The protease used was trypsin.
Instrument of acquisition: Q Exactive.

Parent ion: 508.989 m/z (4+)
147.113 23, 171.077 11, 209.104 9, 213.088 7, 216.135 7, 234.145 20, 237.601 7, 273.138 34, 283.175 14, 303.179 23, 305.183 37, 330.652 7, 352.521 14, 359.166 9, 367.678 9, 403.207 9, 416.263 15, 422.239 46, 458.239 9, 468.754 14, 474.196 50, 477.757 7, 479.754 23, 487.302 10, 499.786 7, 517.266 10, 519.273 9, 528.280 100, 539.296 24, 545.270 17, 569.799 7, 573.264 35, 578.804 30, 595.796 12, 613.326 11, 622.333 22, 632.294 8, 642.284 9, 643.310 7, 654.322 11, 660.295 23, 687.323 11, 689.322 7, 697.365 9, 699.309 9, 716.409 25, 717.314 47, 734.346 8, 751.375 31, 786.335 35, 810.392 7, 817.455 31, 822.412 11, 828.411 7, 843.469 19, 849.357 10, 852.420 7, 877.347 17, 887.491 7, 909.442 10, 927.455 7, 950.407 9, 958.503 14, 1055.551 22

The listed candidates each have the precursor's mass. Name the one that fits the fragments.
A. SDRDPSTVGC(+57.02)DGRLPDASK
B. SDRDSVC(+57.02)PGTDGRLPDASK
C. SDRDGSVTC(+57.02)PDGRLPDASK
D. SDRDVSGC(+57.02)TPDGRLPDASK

Select D (SDRDVSGC(+57.02)TPDGRLPDASK).

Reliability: almost certain, 99%
Fragment matches: 147.113 = y1, 213.088 = internal-PD, 216.135 = y2-H2O, 234.145 = y2, 237.601 = b4^2+, 305.183 = y3, 330.652 = b6^2+, 352.521 = y10^3+, 359.166 = b3, 422.239 = y8^2+, 458.239 = internal-RDVS, 474.196 = b4, 479.754 = y9^2+, 517.266 = y5, 519.273 = y10-H2O^2+, 528.280 = y10^2+, 539.296 = internal-PDGRL, 545.270 = a5, 569.799 = y11-H2O^2+, 573.264 = b5, 578.804 = y11^2+, 613.326 = y6-NH3, 642.284 = b6-H2O, 660.295 = b6, 687.323 = y13^2+, 689.322 = a7, 699.309 = b7-H2O, 717.314 = b7, 843.469 = y8, 849.357 = a8, 877.347 = b8, 958.503 = y9, 1055.551 = y10